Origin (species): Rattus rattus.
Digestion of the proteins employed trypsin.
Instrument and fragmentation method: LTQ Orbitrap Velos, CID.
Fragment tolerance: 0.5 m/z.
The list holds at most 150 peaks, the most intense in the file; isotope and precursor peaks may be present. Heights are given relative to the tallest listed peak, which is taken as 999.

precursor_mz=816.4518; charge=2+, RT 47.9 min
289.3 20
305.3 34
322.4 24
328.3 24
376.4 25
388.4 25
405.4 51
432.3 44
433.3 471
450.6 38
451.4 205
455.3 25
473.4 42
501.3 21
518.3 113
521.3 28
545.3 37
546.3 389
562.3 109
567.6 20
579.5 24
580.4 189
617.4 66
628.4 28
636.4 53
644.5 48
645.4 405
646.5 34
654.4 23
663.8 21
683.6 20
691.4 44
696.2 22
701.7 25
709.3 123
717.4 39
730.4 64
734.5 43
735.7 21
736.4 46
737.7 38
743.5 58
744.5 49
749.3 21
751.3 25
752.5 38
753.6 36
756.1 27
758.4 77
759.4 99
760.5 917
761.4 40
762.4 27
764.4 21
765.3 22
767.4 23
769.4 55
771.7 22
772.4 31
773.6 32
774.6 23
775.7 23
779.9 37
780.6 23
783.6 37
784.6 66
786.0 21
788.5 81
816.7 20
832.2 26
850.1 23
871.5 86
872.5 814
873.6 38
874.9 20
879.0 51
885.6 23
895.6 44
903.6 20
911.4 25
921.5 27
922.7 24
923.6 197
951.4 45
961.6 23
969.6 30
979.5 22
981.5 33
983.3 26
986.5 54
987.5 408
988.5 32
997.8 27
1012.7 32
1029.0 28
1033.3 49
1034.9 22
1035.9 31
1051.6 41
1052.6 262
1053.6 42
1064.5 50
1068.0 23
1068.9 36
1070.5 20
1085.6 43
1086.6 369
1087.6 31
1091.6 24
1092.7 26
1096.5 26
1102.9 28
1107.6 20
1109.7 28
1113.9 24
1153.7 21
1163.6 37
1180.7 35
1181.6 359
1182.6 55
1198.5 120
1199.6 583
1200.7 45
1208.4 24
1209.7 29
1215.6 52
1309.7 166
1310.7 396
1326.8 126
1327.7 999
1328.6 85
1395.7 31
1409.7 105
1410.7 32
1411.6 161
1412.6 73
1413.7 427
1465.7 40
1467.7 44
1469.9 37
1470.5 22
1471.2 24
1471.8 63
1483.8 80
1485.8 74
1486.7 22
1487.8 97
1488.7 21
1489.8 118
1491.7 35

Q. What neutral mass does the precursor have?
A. Subtract 1.00728 from the m/z and multiply the result by 2: 1630.889 Da.

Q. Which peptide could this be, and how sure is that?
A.
#1 [+304.2054]-QLVDYEEK[+304.2054] (good)

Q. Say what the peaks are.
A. 451.4 y1, 580.4 y2, 709.3 y3, 872.5 y4, 987.5 y5, 1086.6 y6, 1199.6 y7, 433.3 b1, 546.3 b2, 645.4 b3, 760.5 b4, 923.6 b5, 1052.6 b6, 1181.6 b7, 562.3 y2-H2O, 691.4 y3-H2O, 628.4 b3-NH3, 743.5 b4-NH3, 1163.6 b7-H2O, 405.4 a1, 518.3 a2, 617.4 a3, 646.5 b3 isotope, 761.4 b4 isotope, 873.6 y4 isotope, 988.5 y5 isotope, 1053.6 b6 isotope, 1087.6 y6 isotope, 1200.7 y7 isotope

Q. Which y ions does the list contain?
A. y1, y2, y3, y4, y5, y6 and y7.

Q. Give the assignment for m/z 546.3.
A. Assignment for m/z 546.3: b2, i.e. the first 2 residues (QL), charge 1+.

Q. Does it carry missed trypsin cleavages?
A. It has none.

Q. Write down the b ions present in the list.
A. b1, b2, b3, b4, b5, b6 and b7.